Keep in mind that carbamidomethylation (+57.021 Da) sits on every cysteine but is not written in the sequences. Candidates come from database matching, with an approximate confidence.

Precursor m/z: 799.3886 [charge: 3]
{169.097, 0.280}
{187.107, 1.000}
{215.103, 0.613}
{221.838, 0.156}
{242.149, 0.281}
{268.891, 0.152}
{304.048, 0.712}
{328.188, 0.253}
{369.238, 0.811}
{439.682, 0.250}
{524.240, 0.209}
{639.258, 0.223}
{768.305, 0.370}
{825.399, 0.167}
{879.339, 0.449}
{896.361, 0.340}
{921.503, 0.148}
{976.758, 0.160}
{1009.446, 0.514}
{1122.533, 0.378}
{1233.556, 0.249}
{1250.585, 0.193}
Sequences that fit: {"DVLTDPAYSALQLLQEDDFDK": "very likely, 90%"}
Chemical formula: C106H162N24O39; Monoisotopic mass: 2395.1431 Da; Bonds covered: 9 of 20; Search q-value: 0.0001; Taxon: Toxoplasma gondii; Precursor neutral mass: 2395.144 Da
Peak labels:
{169.097, 0.280} internal-PA
{187.107, 1.000} a2
{215.103, 0.613} b2
{221.838, 0.156} unassigned
{242.149, 0.281} internal-LQ
{268.891, 0.152} unassigned
{304.048, 0.712} unassigned
{328.188, 0.253} b3
{369.238, 0.811} unassigned
{439.682, 0.250} y7-18(2+)
{524.240, 0.209} y4
{639.258, 0.223} y5
{768.305, 0.370} y6
{825.399, 0.167} unassigned
{879.339, 0.449} y7-17
{896.361, 0.340} y7
{921.503, 0.148} unassigned
{976.758, 0.160} unassigned
{1009.446, 0.514} y8
{1122.533, 0.378} y9
{1233.556, 0.249} y10-17
{1250.585, 0.193} y10

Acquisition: This sample is of Toxoplasma gondii origin. Protein cleavage by trypsin. Spectrometer: Q Exactive HF.